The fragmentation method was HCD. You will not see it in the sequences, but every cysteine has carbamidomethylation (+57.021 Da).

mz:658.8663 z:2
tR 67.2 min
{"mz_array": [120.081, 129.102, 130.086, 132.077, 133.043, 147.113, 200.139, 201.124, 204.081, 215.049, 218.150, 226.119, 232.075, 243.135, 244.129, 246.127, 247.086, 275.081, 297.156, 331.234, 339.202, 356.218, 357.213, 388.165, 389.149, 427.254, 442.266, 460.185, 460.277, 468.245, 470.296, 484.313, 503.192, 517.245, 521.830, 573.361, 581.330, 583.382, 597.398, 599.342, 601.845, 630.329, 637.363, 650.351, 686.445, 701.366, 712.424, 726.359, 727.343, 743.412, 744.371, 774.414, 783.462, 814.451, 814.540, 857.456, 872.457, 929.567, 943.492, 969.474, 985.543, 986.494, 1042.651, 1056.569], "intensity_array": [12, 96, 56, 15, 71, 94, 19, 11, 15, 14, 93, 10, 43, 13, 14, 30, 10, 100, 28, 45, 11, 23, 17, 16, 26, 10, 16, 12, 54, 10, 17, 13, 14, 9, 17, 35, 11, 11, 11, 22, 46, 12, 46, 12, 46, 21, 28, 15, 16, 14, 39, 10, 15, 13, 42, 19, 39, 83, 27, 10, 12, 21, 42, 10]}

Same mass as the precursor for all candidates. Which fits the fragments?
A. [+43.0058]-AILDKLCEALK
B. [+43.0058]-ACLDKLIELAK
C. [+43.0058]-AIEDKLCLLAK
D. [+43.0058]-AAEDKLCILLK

Option B, [+43.0058]-ACLDKLIELAK.

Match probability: 0.99
Annotation: 275.08 -> b2 | 129.10 -> y1-H2O | 147.11 -> y1 | 218.15 -> y2 | 929.57 -> y8 | 133.04 -> C(cam) immonium | 130.09 -> y1-NH3 | 460.28 -> y4 | 601.85 -> y10++ | 686.45 -> y6 | 331.23 -> y3 | 814.54 -> y7 | 1042.65 -> y9 | 744.37 -> b6 | 573.36 -> y5 | 389.15 -> internal CLD | 356.22 -> internal LIE | 986.49 -> b8 | 200.14 -> y2-H2O | 857.46 -> b7 | 470.30 -> internal LDKL | 521.83 -> y9++ | 357.21 -> internal LDK | 388.17 -> b3 | 727.34 -> b6-NH3 | 442.27 -> y4-H2O | 726.36 -> b6-H2O | 503.19 -> b4 | 244.13 -> internal DK | 243.14 -> internal IE | 484.31 -> internal KLIE | 650.35 -> p-NH3++ | 201.12 -> y2-NH3 | 969.47 -> b8-NH3 | 247.09 -> a2 | 427.25 -> internal IELA | 517.25 -> internal CLDK